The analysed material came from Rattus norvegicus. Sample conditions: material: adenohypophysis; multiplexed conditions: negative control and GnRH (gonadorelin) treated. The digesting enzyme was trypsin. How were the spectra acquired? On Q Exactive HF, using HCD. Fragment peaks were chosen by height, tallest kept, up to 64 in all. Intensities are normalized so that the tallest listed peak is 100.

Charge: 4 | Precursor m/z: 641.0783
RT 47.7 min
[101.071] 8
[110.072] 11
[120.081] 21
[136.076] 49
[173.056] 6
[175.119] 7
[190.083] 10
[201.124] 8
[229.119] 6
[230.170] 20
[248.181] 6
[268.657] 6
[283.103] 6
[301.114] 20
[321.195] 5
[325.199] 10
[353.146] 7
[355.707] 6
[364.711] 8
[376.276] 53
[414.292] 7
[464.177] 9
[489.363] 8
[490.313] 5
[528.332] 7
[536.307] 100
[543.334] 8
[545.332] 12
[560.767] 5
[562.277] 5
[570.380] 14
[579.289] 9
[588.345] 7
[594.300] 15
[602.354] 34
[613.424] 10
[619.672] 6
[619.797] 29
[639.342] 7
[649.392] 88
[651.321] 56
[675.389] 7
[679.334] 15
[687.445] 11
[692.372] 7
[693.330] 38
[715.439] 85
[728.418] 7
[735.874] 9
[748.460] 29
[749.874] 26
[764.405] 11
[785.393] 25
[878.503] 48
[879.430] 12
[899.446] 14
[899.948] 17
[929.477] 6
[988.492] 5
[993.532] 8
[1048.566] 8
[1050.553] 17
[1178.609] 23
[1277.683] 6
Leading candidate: [TMT6plex]-SIPDGTEHGDFLALDLGGTNFR
Estimated confidence: confident
Competing matches: -
Mods: a TMT 6/10/11-plex tag on the N-terminus
Elemental formula: C110[13C]4H174N29[15N]O37
Calculated mass: 2560.2761 Da
Mass error: +3.1 ppm
Share of listed intensity explained: 27%
Backbone bonds with an ion: 11 of 21
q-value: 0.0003
Protein match: Hexokinase-1 (Hk1, P05708)
Location: 518-539
Taxon: Rattus norvegicus
Peak identities: 110.072 [imm H]; 120.081 [imm F]; 175.119 [y1]; 230.170 [whole tag]; 562.277 [b9++]; 594.300 [y5]; 619.797 [b10++]; 651.321 [y6]; 693.330 [b11++]; 749.874 [b12++]; 764.405 [y7]; 785.393 [b13++]; 879.430 [y8]; 899.446 [b15++]; 899.948 [b15++ isotope]; 929.477 [b7]